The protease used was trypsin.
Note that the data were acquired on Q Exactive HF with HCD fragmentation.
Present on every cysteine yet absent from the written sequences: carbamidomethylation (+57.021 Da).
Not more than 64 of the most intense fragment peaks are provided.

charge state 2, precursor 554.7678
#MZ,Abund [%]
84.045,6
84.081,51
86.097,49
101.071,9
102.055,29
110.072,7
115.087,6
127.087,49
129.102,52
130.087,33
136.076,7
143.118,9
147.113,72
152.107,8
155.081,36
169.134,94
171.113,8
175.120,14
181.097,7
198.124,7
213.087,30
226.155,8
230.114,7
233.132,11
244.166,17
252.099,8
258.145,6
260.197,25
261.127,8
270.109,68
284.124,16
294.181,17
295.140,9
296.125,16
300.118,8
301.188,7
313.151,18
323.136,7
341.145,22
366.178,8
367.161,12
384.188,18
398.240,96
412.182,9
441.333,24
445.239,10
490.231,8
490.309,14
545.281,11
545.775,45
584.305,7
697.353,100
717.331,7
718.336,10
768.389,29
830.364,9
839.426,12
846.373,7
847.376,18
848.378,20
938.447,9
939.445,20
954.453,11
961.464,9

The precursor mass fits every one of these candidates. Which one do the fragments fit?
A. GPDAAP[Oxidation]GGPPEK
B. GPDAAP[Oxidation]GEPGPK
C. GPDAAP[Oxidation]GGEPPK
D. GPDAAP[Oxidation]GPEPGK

Answer: B (GPDAAP[Oxidation]GEPGPK). Matched fragment ions of the b and y series: 10 for A, 13 for B, 11 for C and 11 for D.

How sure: 90%
Assignments:
m/z 84.045: E-H2O immonium
m/z 84.081: K-NH3 immonium
m/z 102.055: E immonium
m/z 127.087: a2+
m/z 129.102: y1-H2O+
m/z 130.087: y1-NH3+
m/z 147.113: y1+
m/z 155.081: b2+
m/z 213.087: internal PD
m/z 226.155: y2-H2O+
m/z 244.166: y2+
m/z 252.099: b3-H2O+
m/z 270.109: b3+
m/z 284.124: internal PDA
m/z 300.118: internal P[Oxidation]GE
m/z 301.188: y3+
m/z 313.151: a4+
m/z 323.136: b4-H2O+
m/z 341.145: b4+
m/z 384.188: a5+
m/z 398.240: y4+
m/z 412.182: b5+
m/z 584.305: y6+
m/z 697.353: y7+
m/z 768.389: y8+
m/z 839.426: y9+
m/z 954.453: y10+